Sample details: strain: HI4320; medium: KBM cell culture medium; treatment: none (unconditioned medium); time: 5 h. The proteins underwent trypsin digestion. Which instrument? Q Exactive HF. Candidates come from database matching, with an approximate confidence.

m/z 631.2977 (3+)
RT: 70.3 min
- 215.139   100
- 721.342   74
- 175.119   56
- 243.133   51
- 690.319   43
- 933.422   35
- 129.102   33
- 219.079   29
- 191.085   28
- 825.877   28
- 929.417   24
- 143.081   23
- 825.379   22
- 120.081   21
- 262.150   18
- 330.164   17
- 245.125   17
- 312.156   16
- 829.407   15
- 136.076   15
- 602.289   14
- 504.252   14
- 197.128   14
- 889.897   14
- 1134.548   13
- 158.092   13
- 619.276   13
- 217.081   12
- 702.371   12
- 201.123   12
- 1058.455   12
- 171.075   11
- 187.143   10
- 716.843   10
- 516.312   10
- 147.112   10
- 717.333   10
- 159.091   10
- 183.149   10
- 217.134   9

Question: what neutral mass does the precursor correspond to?
It comes to 1890.871 Da, via (m/z − 1.00728) × 3.

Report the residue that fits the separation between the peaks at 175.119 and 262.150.
Delta = 87.031; match: serine (S) (residue mass 87.032).

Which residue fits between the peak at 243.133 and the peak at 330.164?
Here the gap is 87.031, a match for serine (S) with its residue mass of 87.032.

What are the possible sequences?
1. IESMVENRPDWC(+57.02)ISR | high, 99%

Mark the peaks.
215.14 → a2
721.34 → y5
175.12 → y1
243.13 → b2
933.42 → y7
219.08 → internal-SM
191.09 → internal-SM-CO
825.88 → y13^2 isotope
825.38 → y13^2
262.15 → y2
330.16 → b3
245.13 → y2-NH3
312.16 → b3-H2O
602.29 → y9^2
889.90 → y14^2
158.09 → y1-NH3
217.08 → internal-ES
201.12 → internal-IS
159.09 → W immonium

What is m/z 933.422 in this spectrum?
The ion at m/z 933.422 is y7, corresponding to the last 7 residues (PDWCISR), charge 1+.

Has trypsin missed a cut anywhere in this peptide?
No, none.

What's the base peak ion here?
The peak at m/z 215.139 is a2: the first 2 residues (IE), charge 1+, minus CO.

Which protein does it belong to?
Isoleucine--tRNA ligase (ileS, B4F2T5, Proteus mirabilis), residues 451 to 465.